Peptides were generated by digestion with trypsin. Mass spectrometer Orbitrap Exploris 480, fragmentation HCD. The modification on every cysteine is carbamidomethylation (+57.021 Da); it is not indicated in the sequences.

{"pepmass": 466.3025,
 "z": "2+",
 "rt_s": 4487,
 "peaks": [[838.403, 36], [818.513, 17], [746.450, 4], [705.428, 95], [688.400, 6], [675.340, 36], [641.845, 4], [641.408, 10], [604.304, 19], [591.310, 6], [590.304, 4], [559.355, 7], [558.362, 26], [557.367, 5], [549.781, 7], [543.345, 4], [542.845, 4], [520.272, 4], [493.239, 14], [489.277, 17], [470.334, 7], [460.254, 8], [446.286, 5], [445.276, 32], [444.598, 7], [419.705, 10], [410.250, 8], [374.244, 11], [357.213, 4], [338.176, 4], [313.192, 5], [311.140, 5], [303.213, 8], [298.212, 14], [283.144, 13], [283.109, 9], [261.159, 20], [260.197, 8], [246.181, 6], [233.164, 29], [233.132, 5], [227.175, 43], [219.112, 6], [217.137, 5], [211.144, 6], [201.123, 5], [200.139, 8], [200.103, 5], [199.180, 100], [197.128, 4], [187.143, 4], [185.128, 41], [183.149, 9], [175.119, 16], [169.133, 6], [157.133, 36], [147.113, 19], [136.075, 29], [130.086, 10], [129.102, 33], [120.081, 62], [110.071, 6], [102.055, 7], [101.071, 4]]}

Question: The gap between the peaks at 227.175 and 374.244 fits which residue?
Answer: gap=147.069; residue=phenylalanine (F); residue mass=147.068

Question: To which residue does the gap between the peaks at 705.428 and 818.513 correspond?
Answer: The difference is 113.085, which corresponds to leucine or isoleucine (L/I), residue mass 113.084.

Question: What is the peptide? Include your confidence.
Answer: {"LLFIAQVK": "near certain, 99%"}

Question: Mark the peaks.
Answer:
- 101.071: immonium Q
- 120.081: immonium F
- 129.102: y1-H2O
- 130.086: y1-NH3
- 147.113: y1
- 199.180: a2
- 200.103: int AQ
- 227.175: b2
- 233.164: int LF-CO
- 246.181: y2
- 261.159: int LF
- 357.213: y3-NH3
- 374.244: b3
- 445.276: y4
- 460.254: int FIAQ
- 558.362: b5
- 688.400: y6-NH3
- 705.428: y6
- 818.513: y7
Likely interfering peptide: IALLFYADGEKR, charge 3, m/z 465.92; its peaks: y1 175.119, b2 185.128, b3 298.212, y2 303.213, y4 489.277, y5 604.304, y6 675.340, y7 838.403